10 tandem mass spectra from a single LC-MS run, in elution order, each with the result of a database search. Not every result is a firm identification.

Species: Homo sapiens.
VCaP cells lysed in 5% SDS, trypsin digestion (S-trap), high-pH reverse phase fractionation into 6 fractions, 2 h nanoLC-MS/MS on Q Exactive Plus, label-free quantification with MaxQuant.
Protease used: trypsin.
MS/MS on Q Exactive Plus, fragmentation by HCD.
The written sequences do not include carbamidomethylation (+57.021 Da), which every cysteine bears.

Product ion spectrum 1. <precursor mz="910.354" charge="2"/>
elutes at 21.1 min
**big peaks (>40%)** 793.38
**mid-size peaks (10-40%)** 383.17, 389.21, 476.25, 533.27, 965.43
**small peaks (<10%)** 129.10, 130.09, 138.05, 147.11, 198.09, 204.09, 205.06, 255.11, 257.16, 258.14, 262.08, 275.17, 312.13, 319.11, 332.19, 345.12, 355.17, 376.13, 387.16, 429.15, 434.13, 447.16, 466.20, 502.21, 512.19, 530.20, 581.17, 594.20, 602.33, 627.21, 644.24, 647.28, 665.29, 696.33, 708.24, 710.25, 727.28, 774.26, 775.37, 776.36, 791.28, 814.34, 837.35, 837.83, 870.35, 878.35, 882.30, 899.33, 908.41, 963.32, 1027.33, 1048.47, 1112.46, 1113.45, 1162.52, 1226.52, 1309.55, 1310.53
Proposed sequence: M[+15.9949]GGGGAM[+31.9898]NMGDPYGSGGQK
How sure: 65%
Next best: M[+15.9949]GGGGAMNM[+31.9898]GDPYGSGGQK, probability 25%
Localization is not certain.
Fragment assignments (top candidate): y1-H2O 129.10, y1-NH3 130.09, y1 147.11, b3-CH4SO 198.09, b2 205.06, b4-CH4SO 255.11, y2-H2O 257.16, y2-NH3 258.14, b3 262.08, y2 275.17, b5-CH4SO 312.13, b4 319.11, y3 332.19, b5 376.13, b6-CH4SO 383.17, y4 389.21, b6-H2O 429.15, b6 447.16, y5 476.25, y6 533.27, y7 696.33, y8-H2O 775.37, y8-NH3 776.36, b9-CH4SO 791.28, y8 793.38, y9 908.41, b11-CH4SO 963.32, y10 965.43, b11 1027.33

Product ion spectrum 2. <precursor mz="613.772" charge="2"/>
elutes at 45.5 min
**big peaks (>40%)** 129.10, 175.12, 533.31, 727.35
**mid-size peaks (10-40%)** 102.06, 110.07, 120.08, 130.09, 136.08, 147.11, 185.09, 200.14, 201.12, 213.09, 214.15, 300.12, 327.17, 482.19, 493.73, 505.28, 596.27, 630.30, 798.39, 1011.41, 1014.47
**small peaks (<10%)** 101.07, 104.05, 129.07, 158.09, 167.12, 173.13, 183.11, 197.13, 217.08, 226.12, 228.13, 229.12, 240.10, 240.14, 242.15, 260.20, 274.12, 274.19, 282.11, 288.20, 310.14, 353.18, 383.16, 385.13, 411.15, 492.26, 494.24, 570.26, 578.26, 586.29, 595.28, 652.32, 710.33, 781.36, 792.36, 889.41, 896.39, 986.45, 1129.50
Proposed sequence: PDSEAPPGWDR
How sure: 99%
Next best: none
Formula: C53H75N15O19 | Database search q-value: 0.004 | Peptide ends: one end was not made by the enzyme
Fragment assignments: immonium E 102.06, y1-NH3 158.09, y1 175.12, a2 185.09, b2 213.09, b3-H2O 282.11, b3 300.12, b4-H2O 411.15, b5-H2O 482.19, y5 630.30, y6-NH3 710.33, y6 727.35, y7-NH3 781.36, y7 798.39, y9 1014.47, y10 1129.50

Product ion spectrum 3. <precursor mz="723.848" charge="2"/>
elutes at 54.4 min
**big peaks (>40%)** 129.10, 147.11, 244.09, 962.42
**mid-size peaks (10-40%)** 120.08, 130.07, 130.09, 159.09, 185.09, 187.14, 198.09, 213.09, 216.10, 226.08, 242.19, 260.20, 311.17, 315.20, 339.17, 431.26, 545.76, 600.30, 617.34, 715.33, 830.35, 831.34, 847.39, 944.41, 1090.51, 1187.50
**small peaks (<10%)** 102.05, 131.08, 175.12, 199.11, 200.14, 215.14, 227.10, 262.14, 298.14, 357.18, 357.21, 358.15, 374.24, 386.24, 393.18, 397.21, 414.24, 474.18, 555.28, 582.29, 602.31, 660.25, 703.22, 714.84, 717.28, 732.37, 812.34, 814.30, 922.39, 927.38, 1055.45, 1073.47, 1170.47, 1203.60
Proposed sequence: [+27.9949]-GGTLKDDDWGNIK
How sure: 90%
Next best: none
Formula: C62H95N17O23 | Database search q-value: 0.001
Fragment assignments: y1-H2O 129.10, y1-NH3 130.09, y1 147.11, immonium W 159.09, int TL-CO 187.14, int TL 215.14, a3 216.10, b3-H2O 226.08, y2-H2O 242.19, b3 244.09, y2 260.20, b4-H2O 339.17, b4 357.18, y3-NH3 357.21, int WGN 358.15, y3 374.24, y4-NH3 414.24, y4 431.26, int KDDD 474.18, y9++ 545.76, b6-H2O 582.29, b6 600.30, y10++ 602.31, y5 617.34, p-H2O++ 714.84, b7 715.33, y6 732.37, b8-H2O 812.34, b8 830.35, y7 847.39, y8-H2O 944.41, y8 962.42, y9 1090.51, b11-NH3 1170.47, b11 1187.50, y10 1203.60

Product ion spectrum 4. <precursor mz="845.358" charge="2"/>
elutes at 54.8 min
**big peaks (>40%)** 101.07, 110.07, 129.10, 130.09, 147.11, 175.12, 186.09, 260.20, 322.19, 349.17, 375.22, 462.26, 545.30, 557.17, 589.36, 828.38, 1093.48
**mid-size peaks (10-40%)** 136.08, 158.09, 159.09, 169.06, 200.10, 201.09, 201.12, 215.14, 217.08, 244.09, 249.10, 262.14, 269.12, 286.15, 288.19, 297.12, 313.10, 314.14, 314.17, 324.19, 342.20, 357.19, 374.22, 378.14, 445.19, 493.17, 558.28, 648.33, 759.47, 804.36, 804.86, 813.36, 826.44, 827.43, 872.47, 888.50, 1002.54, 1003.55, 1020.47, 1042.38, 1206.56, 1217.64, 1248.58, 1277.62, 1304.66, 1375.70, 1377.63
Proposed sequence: [+27.9949]-M[+15.9949]HEDINEEWISDK
How sure: 80%
Next best: none
Fragment assignments: immonium H 110.07, y1-H2O 129.10, y1-NH3 130.09, y1 147.11, immonium W 159.09, b2-CH4SO 249.10, y2 262.14, b2 313.10, y3 349.17, b3-CH4SO 378.14, y4 462.26, b4-CH4SO 493.17, b4 557.17, y9-H2O++ 558.28, y5 648.33, p-CH4SO++ 813.36, y8 1020.47, b8 1042.38, y10 1248.58, y11 1377.63

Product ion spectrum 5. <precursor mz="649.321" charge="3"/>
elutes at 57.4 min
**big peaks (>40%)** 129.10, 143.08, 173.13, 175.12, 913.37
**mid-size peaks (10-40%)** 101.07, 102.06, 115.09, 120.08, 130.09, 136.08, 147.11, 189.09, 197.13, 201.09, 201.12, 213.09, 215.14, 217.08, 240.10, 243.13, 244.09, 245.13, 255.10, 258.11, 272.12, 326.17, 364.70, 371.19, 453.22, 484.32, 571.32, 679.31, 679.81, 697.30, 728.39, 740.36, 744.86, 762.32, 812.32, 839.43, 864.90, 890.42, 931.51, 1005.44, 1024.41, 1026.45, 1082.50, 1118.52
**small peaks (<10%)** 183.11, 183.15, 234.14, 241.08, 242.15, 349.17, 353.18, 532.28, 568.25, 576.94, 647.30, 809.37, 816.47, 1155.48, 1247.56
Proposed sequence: SIQEIQELDKDDES[+27.9949]LR
How sure: 85%
Next best: none
Formula: C80H132N22O34 | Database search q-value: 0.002
Fragment assignments: immonium Q 101.07, immonium E 102.06, a2 173.13, y1 175.12, b2-H2O 183.11, b2 201.12, int IQE-H2O 353.18, int IQE 371.19, y4 532.28, y5 647.30, y11-H2O++ 679.31, y11-NH3++ 679.81, y12++ 744.86, y6 762.32, y13++ 809.37, y14-NH3++ 864.90, y7 890.42, y8 1005.44, y9 1118.52, y10 1247.56

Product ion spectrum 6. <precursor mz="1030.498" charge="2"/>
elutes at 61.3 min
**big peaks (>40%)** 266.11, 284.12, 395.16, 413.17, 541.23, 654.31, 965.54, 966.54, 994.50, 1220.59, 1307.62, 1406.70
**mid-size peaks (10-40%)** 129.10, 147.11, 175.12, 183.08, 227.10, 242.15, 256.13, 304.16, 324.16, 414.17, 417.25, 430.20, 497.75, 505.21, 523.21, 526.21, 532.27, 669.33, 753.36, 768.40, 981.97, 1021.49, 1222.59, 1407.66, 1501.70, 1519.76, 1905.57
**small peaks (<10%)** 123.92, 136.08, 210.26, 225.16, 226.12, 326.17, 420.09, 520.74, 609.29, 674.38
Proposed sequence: [+27.9949]-GPTEQLVSPEPEVHDIER
How sure: 90%
Next best: none
Formula: C88H138N24O33 | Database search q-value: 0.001
Fragment assignments: y1 175.12, b2 183.08, int PE 227.10, int QL 242.15, a3 256.13, b3-H2O 266.11, b3 284.12, y2 304.16, int PEP 324.16, int PEV 326.17, b4-H2O 395.16, b4 413.17, y3 417.25, b5-H2O 523.21, y4 532.27, b5 541.23, b6 654.31, y5 669.33, y6 768.40, y8 994.50, p-H2O++ 1021.49, y10 1220.59, y11 1307.62, y12 1406.70, y13 1519.76

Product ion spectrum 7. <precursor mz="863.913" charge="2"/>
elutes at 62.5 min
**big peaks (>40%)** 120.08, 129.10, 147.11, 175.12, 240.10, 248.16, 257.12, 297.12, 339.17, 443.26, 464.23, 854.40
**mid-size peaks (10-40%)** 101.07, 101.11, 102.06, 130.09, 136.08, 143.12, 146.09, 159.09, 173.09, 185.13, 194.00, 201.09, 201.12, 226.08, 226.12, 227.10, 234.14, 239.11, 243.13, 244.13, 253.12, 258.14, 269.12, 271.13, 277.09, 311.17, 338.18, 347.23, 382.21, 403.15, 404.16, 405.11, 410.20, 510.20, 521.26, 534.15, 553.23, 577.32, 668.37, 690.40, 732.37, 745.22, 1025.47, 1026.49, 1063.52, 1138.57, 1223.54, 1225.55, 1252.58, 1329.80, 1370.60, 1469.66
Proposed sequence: QQVFCDEELLSETK as its M+1 isotope
How sure: 90%
Next best: none
Formula: C73H116N18O28S | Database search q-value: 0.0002
Fragment assignments: a1 101.07, immonium K 101.11, immonium E 102.06, immonium F 120.08, y1-H2O 129.10, y1-NH3 130.09, y1 147.11, b2-H2O 239.11, b2-NH3 240.10, y2 248.16, b2 257.12, b3-H2O 338.18, b3-NH3 339.17, int CDE 405.11, y4 464.23, int CDEE 534.15, y5 577.32, y6 690.40, p-H2O++ 854.40, y9 1063.52, y10 1223.54, y11 1370.60, y12 1469.66

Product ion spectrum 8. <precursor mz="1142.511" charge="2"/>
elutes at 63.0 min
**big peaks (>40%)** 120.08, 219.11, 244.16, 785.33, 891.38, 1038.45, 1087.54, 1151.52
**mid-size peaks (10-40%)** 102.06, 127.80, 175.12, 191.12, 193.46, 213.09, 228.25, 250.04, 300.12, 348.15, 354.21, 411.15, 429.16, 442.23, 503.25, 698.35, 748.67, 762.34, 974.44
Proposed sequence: FAEPDSEENIIFEENM[+15.9949]QPK as its M+1 isotope
How sure: 90%
Next best: none
Formula: C99H147N23O37S | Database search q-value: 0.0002
Fragment assignments: immonium E 102.06, immonium F 120.08, a2 191.12, int PD 213.09, b2 219.11, y2 244.16, int PDS 300.12, b3 348.15, y3-H2O 354.21, int EPDS 429.16, y6 762.34, y7 891.38, y8 1038.45, y9-CH4SO 1087.54, y9 1151.52

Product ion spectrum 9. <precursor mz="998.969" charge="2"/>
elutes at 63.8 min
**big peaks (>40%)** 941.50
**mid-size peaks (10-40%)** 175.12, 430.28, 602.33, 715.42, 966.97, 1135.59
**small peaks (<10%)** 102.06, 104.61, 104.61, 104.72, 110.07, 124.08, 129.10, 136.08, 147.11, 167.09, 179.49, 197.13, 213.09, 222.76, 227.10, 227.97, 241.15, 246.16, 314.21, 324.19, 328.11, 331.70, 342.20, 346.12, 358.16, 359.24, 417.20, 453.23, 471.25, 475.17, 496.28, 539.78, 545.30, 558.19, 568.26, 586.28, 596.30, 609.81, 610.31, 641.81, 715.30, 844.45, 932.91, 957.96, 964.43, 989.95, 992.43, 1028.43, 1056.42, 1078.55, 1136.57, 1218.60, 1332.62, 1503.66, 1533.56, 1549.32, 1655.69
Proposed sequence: [+27.9949]-VLTEDEM[+15.9949]GHPEIGDAIAR
How sure: 90%
Next best: none
Formula: C83H133N23O32S | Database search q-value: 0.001
Fragment assignments: immonium E 102.06, immonium H 110.07, y1 175.12, int PE 227.10, b2 241.15, y2 246.16, a3 314.21, b3-H2O 324.19, int TED-H2O 328.11, b3 342.20, int TED 346.12, y3 359.24, y4 430.28, b4-H2O 453.23, b4 471.25, int TEDE 475.17, y10++ 539.78, y5 545.30, b5-H2O 568.26, b5 586.28, y6 602.33, y12-CH4SO++ 609.81, y12-CH4SO++ isotope 610.31, y12++ 641.81, b6 715.30, y7 715.42, y8 844.45, y9 941.50, p-CH4SO++ 966.97, p-H2O++ 989.95, b9-CH4SO 992.43, a9 1028.43, b9 1056.42, y10 1078.55, y11 1135.59, b14-CH4SO 1503.66

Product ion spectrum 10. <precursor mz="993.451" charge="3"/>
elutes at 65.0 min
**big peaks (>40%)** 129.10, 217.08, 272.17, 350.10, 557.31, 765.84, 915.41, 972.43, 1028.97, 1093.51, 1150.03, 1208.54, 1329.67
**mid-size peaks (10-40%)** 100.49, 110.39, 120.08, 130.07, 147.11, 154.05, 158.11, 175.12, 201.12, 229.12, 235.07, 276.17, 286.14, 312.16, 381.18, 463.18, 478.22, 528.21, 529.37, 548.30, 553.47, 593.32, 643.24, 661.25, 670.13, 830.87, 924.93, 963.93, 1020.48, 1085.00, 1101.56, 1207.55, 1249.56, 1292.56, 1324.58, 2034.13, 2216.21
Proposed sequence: ESLSM[+15.9949]DLELNGLESGNGDEEAVDREPR as its M+1 isotope
How sure: 90%
Next best: none
Formula: C119H193N35O52S | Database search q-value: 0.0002
Fragment assignments: y1 175.12, int SL 201.12, b2 217.08, int DL 229.12, int SM[+15.9949] 235.07, y2 272.17, int AVD 286.14, b3-H2O 312.16, int SM[+15.9949]D 350.10, y4 557.31, b6-H2O 661.25, y14++ 765.84, y17++ 915.41, y18-NH3++ 963.93, y18++ 972.43, y19-NH3++ 1020.48, y19++ 1028.97, y20-NH3++ 1085.00, y20++ 1093.51, y21++ 1150.03, y22++ 1207.55, y24++ 1324.58